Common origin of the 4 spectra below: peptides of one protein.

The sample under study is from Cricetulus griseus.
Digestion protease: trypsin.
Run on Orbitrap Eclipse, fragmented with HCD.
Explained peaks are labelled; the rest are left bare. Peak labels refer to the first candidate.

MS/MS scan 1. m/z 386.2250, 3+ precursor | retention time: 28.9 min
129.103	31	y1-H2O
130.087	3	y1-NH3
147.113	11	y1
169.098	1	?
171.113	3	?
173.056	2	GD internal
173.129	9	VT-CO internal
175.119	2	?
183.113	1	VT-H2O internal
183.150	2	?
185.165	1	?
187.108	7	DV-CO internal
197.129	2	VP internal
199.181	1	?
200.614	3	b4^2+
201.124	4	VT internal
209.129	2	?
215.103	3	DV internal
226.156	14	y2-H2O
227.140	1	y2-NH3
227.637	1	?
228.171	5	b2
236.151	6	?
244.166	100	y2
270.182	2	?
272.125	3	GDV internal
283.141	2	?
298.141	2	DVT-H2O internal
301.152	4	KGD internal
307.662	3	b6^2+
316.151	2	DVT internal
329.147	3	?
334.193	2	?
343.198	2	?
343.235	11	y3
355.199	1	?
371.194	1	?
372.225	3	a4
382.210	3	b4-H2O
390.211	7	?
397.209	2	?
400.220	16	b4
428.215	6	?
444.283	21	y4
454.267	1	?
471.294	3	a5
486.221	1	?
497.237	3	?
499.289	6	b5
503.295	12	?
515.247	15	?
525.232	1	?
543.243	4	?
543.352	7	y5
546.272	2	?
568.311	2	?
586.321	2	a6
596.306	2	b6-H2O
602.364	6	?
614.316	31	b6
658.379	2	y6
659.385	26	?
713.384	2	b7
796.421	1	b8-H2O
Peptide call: VKGDVDVTVPK, 98%
Looks chimeric with: IGVITNR, charge 2, m/z 386.74; its peaks: b2 (171.113), y1 (175.119), b3 (270.182), y3 (390.211), y4 (503.295), y5 (602.364), y6 (659.385)

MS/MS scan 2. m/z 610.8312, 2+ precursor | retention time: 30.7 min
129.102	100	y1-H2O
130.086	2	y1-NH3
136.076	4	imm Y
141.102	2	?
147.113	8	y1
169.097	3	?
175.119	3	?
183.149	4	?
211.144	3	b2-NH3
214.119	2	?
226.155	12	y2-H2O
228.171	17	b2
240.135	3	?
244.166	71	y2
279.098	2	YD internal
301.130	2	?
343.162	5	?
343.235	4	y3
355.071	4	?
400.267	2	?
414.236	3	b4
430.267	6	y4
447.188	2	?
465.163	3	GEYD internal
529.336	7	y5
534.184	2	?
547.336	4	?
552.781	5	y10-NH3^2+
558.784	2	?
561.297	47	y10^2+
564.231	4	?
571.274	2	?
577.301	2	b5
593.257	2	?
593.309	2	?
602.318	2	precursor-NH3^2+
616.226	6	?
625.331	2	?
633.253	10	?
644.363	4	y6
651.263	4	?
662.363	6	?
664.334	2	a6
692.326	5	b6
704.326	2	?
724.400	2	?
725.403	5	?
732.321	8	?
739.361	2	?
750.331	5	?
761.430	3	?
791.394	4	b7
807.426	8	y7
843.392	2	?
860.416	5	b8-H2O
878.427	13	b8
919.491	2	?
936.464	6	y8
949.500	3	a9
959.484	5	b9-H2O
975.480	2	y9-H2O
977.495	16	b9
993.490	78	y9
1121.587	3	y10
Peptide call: VKGEYDVSVPK, 99%

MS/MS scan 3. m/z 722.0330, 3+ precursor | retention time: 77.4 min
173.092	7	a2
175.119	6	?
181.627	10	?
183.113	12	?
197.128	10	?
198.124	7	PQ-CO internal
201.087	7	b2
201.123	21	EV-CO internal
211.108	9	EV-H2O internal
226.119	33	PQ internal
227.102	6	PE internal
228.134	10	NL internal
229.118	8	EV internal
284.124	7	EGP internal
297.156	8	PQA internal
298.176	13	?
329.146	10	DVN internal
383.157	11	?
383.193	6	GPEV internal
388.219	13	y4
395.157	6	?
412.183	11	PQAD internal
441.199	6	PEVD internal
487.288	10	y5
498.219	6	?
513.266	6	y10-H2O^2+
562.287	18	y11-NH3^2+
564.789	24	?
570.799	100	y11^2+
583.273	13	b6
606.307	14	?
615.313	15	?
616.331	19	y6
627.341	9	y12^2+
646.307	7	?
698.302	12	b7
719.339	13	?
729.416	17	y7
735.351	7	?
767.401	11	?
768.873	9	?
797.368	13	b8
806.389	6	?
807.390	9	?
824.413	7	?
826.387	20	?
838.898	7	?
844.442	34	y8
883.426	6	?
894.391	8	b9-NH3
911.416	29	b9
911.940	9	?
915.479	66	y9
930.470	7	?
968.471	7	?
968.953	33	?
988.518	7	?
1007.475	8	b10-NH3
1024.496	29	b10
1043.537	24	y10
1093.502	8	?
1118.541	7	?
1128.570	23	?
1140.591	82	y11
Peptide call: AEGPEVDVNLPQADIEVSGPK, 99%

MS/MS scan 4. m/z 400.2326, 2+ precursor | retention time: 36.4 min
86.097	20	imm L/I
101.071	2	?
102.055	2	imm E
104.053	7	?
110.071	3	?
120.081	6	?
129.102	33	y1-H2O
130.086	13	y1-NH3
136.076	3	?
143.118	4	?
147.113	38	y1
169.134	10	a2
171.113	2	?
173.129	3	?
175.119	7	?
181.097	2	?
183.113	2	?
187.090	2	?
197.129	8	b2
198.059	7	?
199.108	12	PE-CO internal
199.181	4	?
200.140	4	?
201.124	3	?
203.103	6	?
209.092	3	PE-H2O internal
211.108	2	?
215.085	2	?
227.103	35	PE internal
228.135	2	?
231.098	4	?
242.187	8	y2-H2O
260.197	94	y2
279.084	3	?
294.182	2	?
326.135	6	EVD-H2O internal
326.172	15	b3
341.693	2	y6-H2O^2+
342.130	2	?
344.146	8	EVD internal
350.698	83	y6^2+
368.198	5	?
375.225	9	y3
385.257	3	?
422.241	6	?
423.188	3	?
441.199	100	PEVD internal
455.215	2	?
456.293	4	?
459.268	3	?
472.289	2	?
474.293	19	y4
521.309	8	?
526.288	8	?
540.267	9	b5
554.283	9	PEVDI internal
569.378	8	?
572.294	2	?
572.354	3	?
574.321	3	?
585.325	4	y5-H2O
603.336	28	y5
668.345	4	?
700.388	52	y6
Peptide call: VPEVDIK, 99%

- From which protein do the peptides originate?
  Neuroblast differentiation-associated protein AHNAK isoform X20 (Ahnak, A0A9J7GVT0).